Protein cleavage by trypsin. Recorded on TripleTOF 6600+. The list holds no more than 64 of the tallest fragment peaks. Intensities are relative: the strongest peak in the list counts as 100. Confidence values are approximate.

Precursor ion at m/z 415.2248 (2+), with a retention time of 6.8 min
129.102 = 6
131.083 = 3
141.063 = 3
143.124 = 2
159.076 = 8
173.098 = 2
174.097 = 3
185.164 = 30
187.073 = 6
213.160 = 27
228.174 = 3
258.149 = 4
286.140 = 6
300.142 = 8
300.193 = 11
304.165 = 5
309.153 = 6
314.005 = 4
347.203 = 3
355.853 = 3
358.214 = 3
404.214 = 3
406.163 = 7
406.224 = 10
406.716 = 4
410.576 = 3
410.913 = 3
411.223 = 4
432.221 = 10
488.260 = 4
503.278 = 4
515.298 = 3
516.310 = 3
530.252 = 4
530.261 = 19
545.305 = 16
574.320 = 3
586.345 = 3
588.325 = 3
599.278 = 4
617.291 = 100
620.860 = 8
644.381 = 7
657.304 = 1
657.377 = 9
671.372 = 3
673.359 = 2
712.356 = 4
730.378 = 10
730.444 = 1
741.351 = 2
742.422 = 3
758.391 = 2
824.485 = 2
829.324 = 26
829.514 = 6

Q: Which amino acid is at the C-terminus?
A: R, that is, arginine.

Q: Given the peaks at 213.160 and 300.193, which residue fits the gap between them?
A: The step is 87.033; serine (S) has residue mass 87.032 and matches it.

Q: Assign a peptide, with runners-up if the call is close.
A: {"VLSPEER": "probable, 90%"}

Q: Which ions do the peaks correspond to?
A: a2 (185.164) | b2 (213.160) | y5-H2O^2 (300.142) | b3 (300.193) | y2 (304.165) | y5^2 (309.153) | precursor-H2O^2 (406.224) | precursor-NH3^2 (406.716) | y4 (530.261) | y5-H2O (599.278) | y5 (617.291) | y6-H2O (712.356) | y6 (730.378)

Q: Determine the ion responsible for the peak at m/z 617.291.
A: The identity of the m/z 617.291 peak is y5: the last 5 residues (SPEER), charge 1+.